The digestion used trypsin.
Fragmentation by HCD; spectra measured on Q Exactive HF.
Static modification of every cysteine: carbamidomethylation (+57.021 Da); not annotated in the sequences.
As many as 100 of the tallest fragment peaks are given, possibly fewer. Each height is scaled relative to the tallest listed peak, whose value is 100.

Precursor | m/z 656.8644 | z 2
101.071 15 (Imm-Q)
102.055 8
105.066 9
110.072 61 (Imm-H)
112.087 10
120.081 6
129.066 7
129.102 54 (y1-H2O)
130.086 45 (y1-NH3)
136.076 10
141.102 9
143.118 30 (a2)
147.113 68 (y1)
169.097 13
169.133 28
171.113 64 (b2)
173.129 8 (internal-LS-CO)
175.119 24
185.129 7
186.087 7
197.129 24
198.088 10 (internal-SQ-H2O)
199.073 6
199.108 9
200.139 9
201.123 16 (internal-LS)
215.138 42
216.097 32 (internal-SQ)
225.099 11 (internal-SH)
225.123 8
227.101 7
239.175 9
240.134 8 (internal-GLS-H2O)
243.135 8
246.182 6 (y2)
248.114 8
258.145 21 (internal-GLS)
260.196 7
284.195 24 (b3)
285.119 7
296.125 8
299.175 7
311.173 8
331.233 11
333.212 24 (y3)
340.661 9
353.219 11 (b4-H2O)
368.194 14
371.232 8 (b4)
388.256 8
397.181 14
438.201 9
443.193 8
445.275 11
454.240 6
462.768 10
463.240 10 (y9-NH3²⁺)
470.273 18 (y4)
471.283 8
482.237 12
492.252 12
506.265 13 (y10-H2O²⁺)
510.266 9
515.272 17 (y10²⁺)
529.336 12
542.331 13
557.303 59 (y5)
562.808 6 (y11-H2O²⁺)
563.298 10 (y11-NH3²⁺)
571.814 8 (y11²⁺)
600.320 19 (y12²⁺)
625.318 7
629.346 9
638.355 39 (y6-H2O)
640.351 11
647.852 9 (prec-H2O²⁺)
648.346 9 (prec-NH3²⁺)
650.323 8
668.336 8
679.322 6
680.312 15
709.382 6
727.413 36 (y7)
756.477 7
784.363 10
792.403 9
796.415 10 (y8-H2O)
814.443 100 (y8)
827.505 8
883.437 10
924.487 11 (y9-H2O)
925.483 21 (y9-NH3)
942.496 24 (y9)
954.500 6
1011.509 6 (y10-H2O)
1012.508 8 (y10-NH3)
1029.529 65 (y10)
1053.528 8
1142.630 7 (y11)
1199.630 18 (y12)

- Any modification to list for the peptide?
  The answer is no.

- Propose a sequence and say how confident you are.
  IGLSQSAVSHSVK
How sure: confident, 99%
Alternative assignments: nothing close

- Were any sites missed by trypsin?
  None present.

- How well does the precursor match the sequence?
  Referenced to the computed m/z of 656.8646, the error is -0.3 ppm.

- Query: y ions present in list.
  y1, y2, y3, y4, y5, y7, y8, y9, y10, y11 and y12.